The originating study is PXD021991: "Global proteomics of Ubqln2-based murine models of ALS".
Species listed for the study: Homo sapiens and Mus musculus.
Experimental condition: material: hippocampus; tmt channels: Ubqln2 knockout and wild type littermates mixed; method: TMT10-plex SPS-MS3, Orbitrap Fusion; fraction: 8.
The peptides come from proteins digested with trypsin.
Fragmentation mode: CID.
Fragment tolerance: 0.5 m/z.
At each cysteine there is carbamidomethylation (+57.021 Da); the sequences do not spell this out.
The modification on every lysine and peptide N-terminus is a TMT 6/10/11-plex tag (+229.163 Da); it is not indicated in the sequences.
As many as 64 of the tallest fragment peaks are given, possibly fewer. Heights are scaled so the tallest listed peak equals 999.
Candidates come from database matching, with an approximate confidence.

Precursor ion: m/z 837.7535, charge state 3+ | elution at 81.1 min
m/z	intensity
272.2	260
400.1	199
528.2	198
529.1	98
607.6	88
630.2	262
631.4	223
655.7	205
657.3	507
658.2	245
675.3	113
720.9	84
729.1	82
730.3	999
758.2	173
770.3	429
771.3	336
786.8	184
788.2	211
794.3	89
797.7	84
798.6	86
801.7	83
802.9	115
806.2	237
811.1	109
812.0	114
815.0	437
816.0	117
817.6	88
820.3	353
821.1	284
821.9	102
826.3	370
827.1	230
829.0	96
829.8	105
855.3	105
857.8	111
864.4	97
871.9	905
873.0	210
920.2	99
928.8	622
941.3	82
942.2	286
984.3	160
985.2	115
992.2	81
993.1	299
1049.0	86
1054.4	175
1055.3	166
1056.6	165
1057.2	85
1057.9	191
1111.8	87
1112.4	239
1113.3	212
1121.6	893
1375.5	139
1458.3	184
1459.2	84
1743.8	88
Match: DSPTPQQQTNMGGGILEQQPR
Confidence: secure, 99%
Modified residues: only the fixed ones
Molecular formula: C101[13C]4H172N31[15N]O37S
Precursor mass error: +0.0 ppm
Matched intensity: 32%
Bond coverage: 12 of 20
From protein: Huntingtin-associated protein 1 (Hap1, O35668)
Peak annotations:
ion	m/z
y2	272.2
y3	400.1
y4	528.2
b4	630.2
y5	657.3
y5 iso1	658.2
b12++	758.2
y6	770.3
b13++	786.8
b14++	815.0
y15++	829.0
b6	855.3
b15++	871.9
y17++	941.3
y18++	992.2
y10	1054.4
b19-H2O++ or b8	1111.8